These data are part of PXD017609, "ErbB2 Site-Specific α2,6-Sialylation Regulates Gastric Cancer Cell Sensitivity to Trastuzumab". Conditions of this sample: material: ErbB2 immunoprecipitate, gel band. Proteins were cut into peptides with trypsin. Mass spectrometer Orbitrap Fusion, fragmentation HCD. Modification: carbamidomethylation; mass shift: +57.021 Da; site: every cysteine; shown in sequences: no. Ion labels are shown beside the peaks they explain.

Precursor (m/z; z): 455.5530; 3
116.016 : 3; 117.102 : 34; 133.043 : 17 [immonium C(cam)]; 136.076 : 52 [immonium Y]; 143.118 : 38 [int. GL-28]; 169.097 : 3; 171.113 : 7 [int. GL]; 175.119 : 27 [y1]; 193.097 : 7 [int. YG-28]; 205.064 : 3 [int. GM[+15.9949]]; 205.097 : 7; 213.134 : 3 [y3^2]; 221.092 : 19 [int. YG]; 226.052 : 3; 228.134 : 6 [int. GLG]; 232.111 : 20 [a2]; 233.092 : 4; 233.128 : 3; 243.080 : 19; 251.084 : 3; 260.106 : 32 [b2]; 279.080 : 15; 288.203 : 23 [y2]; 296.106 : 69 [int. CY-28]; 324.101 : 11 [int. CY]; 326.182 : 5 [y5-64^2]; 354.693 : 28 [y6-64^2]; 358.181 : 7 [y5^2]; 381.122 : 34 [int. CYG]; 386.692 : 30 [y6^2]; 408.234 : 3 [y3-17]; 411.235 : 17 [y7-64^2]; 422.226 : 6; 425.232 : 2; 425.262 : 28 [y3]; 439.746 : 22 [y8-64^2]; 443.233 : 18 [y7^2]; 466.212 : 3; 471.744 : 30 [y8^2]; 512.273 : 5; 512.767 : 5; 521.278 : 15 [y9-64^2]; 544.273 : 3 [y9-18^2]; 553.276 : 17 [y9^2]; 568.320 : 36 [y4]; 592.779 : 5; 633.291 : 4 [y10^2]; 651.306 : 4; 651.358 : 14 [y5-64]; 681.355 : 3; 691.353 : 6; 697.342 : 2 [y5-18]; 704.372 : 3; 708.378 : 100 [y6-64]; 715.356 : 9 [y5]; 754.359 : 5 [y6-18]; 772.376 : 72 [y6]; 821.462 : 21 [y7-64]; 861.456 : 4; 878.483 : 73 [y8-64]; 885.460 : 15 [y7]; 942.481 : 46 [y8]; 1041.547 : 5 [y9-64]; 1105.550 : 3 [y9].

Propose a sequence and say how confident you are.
{"VCYGLGM[+15.9949]E[+14.0157]HLR": "highly likely"}

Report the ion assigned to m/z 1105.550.
What appears at m/z 1105.550 is y9, namely the last 9 residues (YGLGMEHLR), charge 1+.

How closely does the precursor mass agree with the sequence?
The deviation from the calculated m/z of 455.5532 is -0.4 ppm.

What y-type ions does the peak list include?
y1, y2, y3, y4, y5, y6, y7, y8, y9 and y10.